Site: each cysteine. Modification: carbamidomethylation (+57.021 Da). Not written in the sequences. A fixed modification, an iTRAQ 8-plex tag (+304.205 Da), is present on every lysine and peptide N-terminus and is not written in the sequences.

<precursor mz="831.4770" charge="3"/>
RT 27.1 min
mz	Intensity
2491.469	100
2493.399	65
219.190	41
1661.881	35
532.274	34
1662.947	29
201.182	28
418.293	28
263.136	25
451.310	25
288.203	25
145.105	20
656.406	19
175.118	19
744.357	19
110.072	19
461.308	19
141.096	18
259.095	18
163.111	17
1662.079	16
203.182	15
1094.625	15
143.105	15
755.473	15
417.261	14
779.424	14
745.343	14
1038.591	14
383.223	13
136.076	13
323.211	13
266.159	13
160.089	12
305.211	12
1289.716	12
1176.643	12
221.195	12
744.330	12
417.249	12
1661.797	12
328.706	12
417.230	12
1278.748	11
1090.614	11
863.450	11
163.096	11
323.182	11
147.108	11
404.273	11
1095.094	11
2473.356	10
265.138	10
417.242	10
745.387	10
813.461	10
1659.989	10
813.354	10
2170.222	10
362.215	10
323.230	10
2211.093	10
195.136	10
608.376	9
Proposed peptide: LTHVYTAILKPDN(deam)ELR [firm]
Elemental formula: C99[13C]14H186N28[15N]2O32
Error: -6.7 ppm
Share of listed intensity explained: 26%
Bonds covered: 11 of 15
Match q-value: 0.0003
Neutral mass: 2491.409 Da
Order not shown by the fragments: T2-H3, Y5-A7, P11-D12
Labelled peaks: 532.274 -> y4, 418.293 -> b1, 288.203 -> y2, 656.406 -> b3, 175.118 -> y1, 744.357 -> y6, 110.072 -> imm H, 1094.625 -> b14-17^2+, 755.473 -> b4, 1038.591 -> b13^2+, 136.076 -> imm Y, 305.211 -> cleaved tag, 1289.716 -> y8, 1176.643 -> y7, 417.249 -> y3, 328.706 -> b3^2+, 1090.614 -> b7

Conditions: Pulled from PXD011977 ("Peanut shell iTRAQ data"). Derived from Arachis hypogaea. Sample details: run type: fraction series; material: shell; extract: high-pH reversed-phase peptide fraction; itraq channels: mixed treatment conditions. Enzymatic digestion was performed using trypsin. Mass spectrometer used: TripleTOF 5600.